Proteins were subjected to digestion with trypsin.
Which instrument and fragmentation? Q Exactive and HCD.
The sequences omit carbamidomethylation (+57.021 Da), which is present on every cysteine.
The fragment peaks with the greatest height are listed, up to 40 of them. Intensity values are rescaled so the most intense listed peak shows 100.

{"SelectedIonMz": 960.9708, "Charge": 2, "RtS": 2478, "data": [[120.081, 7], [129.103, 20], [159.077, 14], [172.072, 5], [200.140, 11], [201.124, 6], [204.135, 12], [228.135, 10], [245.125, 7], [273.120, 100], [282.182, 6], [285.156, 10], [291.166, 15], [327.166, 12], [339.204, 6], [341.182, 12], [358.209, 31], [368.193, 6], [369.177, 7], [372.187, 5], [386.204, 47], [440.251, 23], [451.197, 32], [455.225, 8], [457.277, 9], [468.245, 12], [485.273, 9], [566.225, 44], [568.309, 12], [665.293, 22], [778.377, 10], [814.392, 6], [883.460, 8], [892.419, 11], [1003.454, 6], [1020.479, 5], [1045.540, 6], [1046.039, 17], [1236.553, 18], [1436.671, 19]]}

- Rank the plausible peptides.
  1. TGNLVSLSEQNLVDCSGK	99%

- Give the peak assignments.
  y2 at 204.135, y3 at 291.166, y4 at 451.197, y5 at 566.225, y6 at 665.293, y7 at 778.377, y8 at 892.419, y9 at 1020.479, y11 at 1236.553, y13 at 1436.671, b2 at 159.077, b3 at 273.120, b4 at 386.204, b5 at 485.273, y1-H2O at 129.103, y9-NH3 at 1003.454, b4-H2O at 368.193, b4-NH3 at 369.177, b5-NH3 at 468.245, b9-H2O at 883.460, a3 at 245.125, a4 at 358.209, a5 at 457.277, int GN at 172.072, int NL-CO at 200.140, int SL at 201.124, int NL at 228.135, int GNL at 285.156

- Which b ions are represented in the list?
  b2, b3, b4 and b5.

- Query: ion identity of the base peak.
  Peak at m/z 273.120, assigned b3: the first 3 residues (TGN), charge 1+.